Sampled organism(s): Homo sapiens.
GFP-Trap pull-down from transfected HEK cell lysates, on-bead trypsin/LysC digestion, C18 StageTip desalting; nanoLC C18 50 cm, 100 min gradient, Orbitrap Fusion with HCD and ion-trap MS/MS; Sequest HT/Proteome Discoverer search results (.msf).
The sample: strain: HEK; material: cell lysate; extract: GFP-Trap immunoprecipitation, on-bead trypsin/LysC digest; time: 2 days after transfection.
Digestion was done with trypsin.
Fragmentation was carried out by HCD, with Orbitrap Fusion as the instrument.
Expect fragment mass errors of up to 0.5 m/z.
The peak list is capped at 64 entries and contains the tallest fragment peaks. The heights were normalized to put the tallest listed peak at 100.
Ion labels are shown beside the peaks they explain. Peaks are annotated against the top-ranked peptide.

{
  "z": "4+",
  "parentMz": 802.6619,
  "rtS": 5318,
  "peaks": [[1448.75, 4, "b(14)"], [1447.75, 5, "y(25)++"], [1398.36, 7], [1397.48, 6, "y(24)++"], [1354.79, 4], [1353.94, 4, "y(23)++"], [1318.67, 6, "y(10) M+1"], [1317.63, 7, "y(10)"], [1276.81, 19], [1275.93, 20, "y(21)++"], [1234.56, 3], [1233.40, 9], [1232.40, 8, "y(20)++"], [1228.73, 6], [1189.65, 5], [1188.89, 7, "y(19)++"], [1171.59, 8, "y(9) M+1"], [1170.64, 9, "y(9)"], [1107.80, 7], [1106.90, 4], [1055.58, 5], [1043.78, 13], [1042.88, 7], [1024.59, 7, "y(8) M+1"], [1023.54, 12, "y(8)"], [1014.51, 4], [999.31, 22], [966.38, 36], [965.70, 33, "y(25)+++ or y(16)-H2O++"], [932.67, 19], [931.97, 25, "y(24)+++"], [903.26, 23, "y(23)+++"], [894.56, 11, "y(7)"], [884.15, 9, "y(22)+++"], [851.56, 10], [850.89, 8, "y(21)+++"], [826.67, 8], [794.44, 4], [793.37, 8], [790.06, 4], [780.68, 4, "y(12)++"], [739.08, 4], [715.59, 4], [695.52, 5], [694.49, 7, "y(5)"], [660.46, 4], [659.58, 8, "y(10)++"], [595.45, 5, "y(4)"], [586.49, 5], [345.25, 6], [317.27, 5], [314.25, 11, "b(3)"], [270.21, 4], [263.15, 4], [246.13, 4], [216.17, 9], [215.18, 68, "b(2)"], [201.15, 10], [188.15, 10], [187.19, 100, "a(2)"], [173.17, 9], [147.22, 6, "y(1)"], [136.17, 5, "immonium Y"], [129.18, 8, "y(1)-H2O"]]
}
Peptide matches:
1. TLVTSGVSSYQHTSVTLEFFETVVRYEK (0.99)
Formula: C145H223N35O47 | Error: +1.5 ppm | Matched intensity: 60% | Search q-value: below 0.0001 | Species: Homo sapiens | Order not fixed by the main ion series: T1-L2, Y10-S14, V15-T16, L17-E18, T22-V23, R25-E27